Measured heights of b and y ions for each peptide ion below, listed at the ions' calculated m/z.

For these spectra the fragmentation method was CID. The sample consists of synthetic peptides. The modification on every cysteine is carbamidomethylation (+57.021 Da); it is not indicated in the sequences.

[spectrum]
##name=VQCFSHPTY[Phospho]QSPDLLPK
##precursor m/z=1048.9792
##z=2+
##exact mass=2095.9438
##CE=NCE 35
357.25 | 0.070 [y3]
388.16 | 0.030 [b3]
470.33 | 0.240 [y4]
535.23 | 0.010 [b4]
570.77 | 0.020 [y9(2+)]
585.36 | 0.020 [y5]
621.29 | 0.010 [y10(2+)]
622.27 | 0.020 [b5]
664.76 | 0.040 [b10(2+)]
669.82 | 0.030 [y11(2+)]
682.41 | 0.140 [y6]
708.28 | 0.030 [b11(2+)]
738.35 | 0.050 [y12(2+)]
756.80 | 0.030 [b12(2+)]
759.32 | 0.480 [b6]
769.45 | 0.080 [y7]
781.87 | 0.030 [y13(2+)]
814.32 | 0.130 [b13(2+)]
855.40 | 0.140 [y14(2+)]
870.86 | 0.100 [b14(2+)]
897.50 | 0.090 [y8]
927.40 | 0.190 [b15(2+)]
935.42 | 0.320 [y15(2+)]
957.42 | 0.070 [b8]
975.93 | 0.040 [b16(2+)]
999.45 | 0.020 [y16(2+)]
1140.53 | 0.060 [y9]
1200.45 | 0.070 [b9]
1241.58 | 0.080 [y10]
1328.51 | 0.160 [b10]
1338.63 | 1.000 [y11]
1415.54 | 0.100 [b11]
1475.69 | 0.130 [y12]
1512.60 | 0.010 [b12]
1562.73 | 0.080 [y13]
1627.62 | 0.350 [b13]
1709.79 | 0.010 [y14]
1740.71 | 0.180 [b14]
1853.79 | 0.820 [b15]

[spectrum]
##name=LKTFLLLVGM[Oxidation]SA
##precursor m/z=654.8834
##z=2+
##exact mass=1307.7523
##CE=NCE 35
242.19 | 0.020 [b2]
324.12 | 0.040 [y3]
343.23 | 0.020 [b3]
358.74 | 0.020 [b6(2+)]
381.14 | 0.170 [y4]
415.28 | 0.010 [b7(2+)]
464.82 | 0.010 [b8(2+)]
480.21 | 0.260 [y5]
490.30 | 0.100 [b4]
493.33 | 0.020 [b9(2+)]
566.84 | 0.250 [b10(2+)]
593.30 | 0.460 [y6]
598.34 | 0.140 [y11(2+)]
603.39 | 0.200 [b5]
610.36 | 1.000 [b11(2+)]
706.38 | 0.180 [y7]
716.47 | 0.450 [b6]
819.46 | 0.070 [y8]
829.55 | 0.350 [b7]
928.62 | 0.730 [b8]
966.53 | 0.030 [y9]
985.64 | 0.030 [b9]
1067.58 | 0.060 [y10]
1132.68 | 0.040 [b10]
1195.68 | 0.010 [y11]

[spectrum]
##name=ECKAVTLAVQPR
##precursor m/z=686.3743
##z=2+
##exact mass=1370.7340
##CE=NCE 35
272.17 | 0.222 [y2]
342.21 | 0.037 [y6(2+)]
392.74 | 0.074 [y7(2+)]
400.23 | 0.296 [y3]
401.71 | 0.111 [b7(2+)]
418.18 | 0.074 [b3]
437.23 | 0.037 [b8(2+)]
442.27 | 0.111 [y8(2+)]
486.76 | 0.259 [b9(2+)]
489.21 | 0.148 [b4]
499.30 | 0.259 [y4]
541.84 | 0.259 [y10(2+)]
550.79 | 0.074 [b10(2+)]
570.34 | 0.815 [y5]
588.28 | 0.222 [b5]
599.32 | 0.111 [b11(2+)]
621.85 | 0.889 [y11(2+)]
784.47 | 1.000 [y7]
802.41 | 0.111 [b7]
873.45 | 0.111 [b8]
883.54 | 0.629 [y8]
954.57 | 0.593 [y9]
972.52 | 0.074 [b9]
1082.67 | 0.185 [y10]
1100.58 | 0.185 [b10]
1197.63 | 0.074 [b11]
1242.70 | 0.037 [y11]

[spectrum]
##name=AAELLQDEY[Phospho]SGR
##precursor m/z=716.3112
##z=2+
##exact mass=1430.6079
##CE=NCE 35
232.14 | 0.030 [y2]
272.12 | 0.160 [b3]
319.17 | 0.150 [y3]
385.21 | 0.390 [b4]
403.64 | 0.020 [y6(2+)]
467.67 | 0.090 [y7(2+)]
498.29 | 0.620 [b5]
524.21 | 0.100 [y8(2+)]
562.20 | 0.360 [y4]
580.75 | 0.210 [y9(2+)]
626.35 | 0.400 [b6]
645.27 | 0.440 [y10(2+)]
680.79 | 0.150 [y11(2+)]
691.24 | 0.350 [y5]
741.38 | 0.150 [b7]
806.27 | 1.000 [y6]
870.42 | 0.160 [b8]
934.33 | 0.230 [y7]
1047.41 | 0.770 [y8]
1113.45 | 0.170 [b9]
1160.50 | 0.230 [y9]
1200.48 | 0.060 [b10]
1257.50 | 0.040 [b11]

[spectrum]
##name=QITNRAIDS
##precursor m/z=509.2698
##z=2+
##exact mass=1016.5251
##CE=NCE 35
221.08 | 0.250 [y2]
334.16 | 0.050 [y3]
342.69 | 0.040 [b6(2+)]
343.20 | 0.090 [b3]
399.24 | 0.130 [b7(2+)]
405.20 | 0.020 [y4]
457.24 | 1.000 [b4]
561.30 | 0.040 [y5]
613.34 | 0.080 [b5]
675.34 | 0.210 [y6]
684.38 | 0.220 [b6]
797.46 | 0.760 [b7]
912.49 | 0.030 [b8]

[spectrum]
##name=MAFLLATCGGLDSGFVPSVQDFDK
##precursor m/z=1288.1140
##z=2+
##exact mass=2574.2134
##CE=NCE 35
524.24 | 0.020 [y4]
652.29 | 0.040 [y5]
751.36 | 0.020 [y6]
838.39 | 0.020 [y7]
908.44 | 0.010 [b8]
935.45 | 1.000 [y8]
965.46 | 0.010 [b9]
1022.48 | 0.020 [b10]
1034.52 | 0.220 [y9]
1113.54 | 0.010 [y21(2+)]
1135.56 | 0.040 [b11]
1181.58 | 0.020 [y10]
1238.61 | 0.060 [y11]
1250.59 | 0.050 [b12]
1325.64 | 0.060 [y12]
1337.62 | 0.040 [b13]
1394.64 | 0.010 [b14]
1440.66 | 0.090 [y13]
1541.71 | 0.130 [b15]
1553.75 | 0.010 [y14]
1610.77 | 0.020 [y15]
1640.78 | 0.450 [b16]
1667.79 | 0.050 [y16]
1827.82 | 0.020 [y17]
1923.93 | 0.020 [b19]
1928.87 | 0.030 [y18]